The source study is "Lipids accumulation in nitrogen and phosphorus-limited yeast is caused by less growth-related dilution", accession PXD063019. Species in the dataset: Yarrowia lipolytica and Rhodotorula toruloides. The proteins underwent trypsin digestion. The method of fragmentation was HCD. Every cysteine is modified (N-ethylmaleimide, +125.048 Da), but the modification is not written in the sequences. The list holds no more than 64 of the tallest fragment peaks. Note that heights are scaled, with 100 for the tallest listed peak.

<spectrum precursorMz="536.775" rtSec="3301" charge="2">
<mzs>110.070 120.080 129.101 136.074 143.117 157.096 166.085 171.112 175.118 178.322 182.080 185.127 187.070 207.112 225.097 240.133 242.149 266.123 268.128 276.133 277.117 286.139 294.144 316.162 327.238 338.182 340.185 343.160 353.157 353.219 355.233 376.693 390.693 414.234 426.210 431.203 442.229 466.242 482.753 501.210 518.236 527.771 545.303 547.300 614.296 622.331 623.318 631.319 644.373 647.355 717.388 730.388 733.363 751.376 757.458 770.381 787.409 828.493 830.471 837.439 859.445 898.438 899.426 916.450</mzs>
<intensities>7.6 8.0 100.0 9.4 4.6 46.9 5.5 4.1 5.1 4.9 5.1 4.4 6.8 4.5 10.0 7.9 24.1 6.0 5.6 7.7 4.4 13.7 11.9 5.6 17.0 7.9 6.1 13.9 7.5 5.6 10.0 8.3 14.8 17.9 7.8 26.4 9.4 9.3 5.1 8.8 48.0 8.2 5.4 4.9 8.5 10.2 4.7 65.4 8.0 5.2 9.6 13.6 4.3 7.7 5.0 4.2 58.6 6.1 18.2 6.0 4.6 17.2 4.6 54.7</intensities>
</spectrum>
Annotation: 166.09 -> y1, 294.14 -> y2, 431.20 -> y3, 518.24 -> y4, 631.32 -> y5, 316.16 -> y5^2, 730.39 -> y6, 787.41 -> y7, 916.45 -> y8, 157.10 -> b2, 286.14 -> b3, 343.16 -> b4, 442.23 -> b5, 276.13 -> y2-18, 277.12 -> y2-17, 501.21 -> y4-17, 614.30 -> y5-17, 770.38 -> y7-17, 898.44 -> y8-18, 899.43 -> y8-17, 268.13 -> b3-18, 129.10 -> a2, 414.23 -> a5, 527.77 -> prec-18^2, 187.07 -> internal EG, 225.10 -> internal SH, 266.12 -> internal HQ, 338.18 -> internal LSH, 353.16 -> internal SHQ, 466.24 -> internal LSHQ, 110.07 -> immonium H, 120.08 -> immonium F
Leading candidate: GVEGVLSHQF - very strong
Formula: C48H73N13O15 | Monoisotopic mass: 1071.5349 Da | Intensity explained: 72% | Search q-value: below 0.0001 | Observed mass: 1071.535 Da | Cleavage: one end was not made by the enzyme